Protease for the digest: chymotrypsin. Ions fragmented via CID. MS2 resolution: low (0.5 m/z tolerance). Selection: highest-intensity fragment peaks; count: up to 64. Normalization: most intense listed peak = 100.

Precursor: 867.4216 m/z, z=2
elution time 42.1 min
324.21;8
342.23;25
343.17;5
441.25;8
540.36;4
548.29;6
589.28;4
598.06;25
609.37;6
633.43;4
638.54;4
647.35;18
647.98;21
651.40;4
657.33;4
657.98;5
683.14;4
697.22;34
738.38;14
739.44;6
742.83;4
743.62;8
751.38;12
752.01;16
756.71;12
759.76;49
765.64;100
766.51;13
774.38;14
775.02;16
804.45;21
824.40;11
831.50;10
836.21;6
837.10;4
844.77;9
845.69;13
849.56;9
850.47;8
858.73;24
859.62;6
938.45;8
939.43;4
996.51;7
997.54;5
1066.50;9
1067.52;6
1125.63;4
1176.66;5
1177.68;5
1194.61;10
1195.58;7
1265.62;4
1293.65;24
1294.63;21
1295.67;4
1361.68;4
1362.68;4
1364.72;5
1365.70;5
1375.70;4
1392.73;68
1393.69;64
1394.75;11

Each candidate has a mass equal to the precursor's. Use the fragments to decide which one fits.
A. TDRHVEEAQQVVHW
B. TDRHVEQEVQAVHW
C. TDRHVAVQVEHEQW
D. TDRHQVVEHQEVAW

A fits best.

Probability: 0.99
Fragment matches: b13^2+ at 765.64, b12 at 1392.73, b12 iso1 at 1393.69, y12^2+ at 759.76, b12^2+ at 697.22, b10^2+ at 598.06, y2 at 342.23, b11 at 1293.65, precursor-H2O^2+ at 858.73, b11 iso1 at 1294.63, b11^2+ at 647.35, b6 at 738.38, b10 at 1194.61, b7-H2O or y7-H2O at 849.56, b9 at 1066.50, y2-H2O at 324.21, b8 at 938.45, y3 at 441.25, y8 at 996.51, b10 iso1 at 1195.58, b5 at 609.37, b6 iso1 at 739.44, b9 iso1 at 1067.52, y8 iso1 at 997.54, a12 at 1364.72, b10-NH3 at 1177.68, b10-H2O at 1176.66, a11 at 1265.62, y9 at 1125.63, y5-NH3 at 651.40, b8 iso1 at 939.43, y4 at 540.36, b12-NH3 at 1375.70, y11 iso1 at 1362.68, y11 at 1361.68